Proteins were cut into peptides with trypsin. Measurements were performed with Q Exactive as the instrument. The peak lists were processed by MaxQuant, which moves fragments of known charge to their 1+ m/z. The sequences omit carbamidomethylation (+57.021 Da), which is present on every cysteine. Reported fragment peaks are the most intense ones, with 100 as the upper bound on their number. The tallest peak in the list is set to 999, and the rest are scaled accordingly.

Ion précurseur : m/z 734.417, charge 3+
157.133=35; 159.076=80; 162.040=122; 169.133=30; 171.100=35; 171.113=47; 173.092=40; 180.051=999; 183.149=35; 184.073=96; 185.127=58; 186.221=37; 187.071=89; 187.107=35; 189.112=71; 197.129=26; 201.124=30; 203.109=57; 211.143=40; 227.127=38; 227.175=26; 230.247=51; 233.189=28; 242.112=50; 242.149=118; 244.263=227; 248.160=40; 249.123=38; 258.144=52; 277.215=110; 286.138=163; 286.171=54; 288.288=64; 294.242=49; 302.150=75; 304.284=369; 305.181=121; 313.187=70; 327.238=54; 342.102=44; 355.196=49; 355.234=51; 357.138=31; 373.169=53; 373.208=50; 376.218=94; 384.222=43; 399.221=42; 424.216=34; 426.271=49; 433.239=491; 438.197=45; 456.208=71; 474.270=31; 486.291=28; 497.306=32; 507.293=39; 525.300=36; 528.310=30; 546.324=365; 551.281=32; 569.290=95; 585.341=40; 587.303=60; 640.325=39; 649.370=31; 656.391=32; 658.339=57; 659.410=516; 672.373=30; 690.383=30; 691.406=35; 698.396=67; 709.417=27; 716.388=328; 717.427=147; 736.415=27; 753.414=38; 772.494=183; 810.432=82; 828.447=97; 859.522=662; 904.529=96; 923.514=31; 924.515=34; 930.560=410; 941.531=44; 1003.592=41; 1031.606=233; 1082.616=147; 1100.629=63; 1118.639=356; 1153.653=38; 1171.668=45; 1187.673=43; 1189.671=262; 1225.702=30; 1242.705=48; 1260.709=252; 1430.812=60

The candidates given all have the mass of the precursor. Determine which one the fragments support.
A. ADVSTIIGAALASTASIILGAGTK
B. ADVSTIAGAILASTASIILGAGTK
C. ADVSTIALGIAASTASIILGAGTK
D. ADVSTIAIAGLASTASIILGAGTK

Answer: C

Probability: 0.99
Identified fragments: 157.133 is internal IA-CO; 159.076 is a2; 171.113 is internal LG; 173.092 is internal TA; 185.127 is internal IA; 187.071 is b2; 187.107 is internal VS; 201.124 is internal SI; 227.175 is internal II; 242.149 is internal ALG; 248.160 is y2; 258.144 is a3; 286.138 is b3; 305.181 is y3; 313.187 is internal GIAA; 355.234 is internal IALG; 373.169 is b4; 373.208 is internal STIA; 376.218 is y4; 433.239 is y5; 456.208 is b5-H2O; 528.310 is y6-H2O; 546.324 is y6; 569.290 is b6-H2O; 587.303 is b6; 640.325 is b7-H2O; 658.339 is b7; 659.410 is y7; 753.414 is b8-H2O; 772.494 is y8; 810.432 is b9-H2O; 828.447 is b9; 859.522 is y9; 923.514 is b10-H2O; 924.515 is b10-H2O+i; 930.560 is y10; 941.531 is b10; 1031.606 is y11; 1100.629 is y12-H2O; 1118.639 is y12; 1171.668 is y13-H2O; 1189.671 is y13; 1242.705 is y14-H2O; 1260.709 is y14; 1430.812 is y16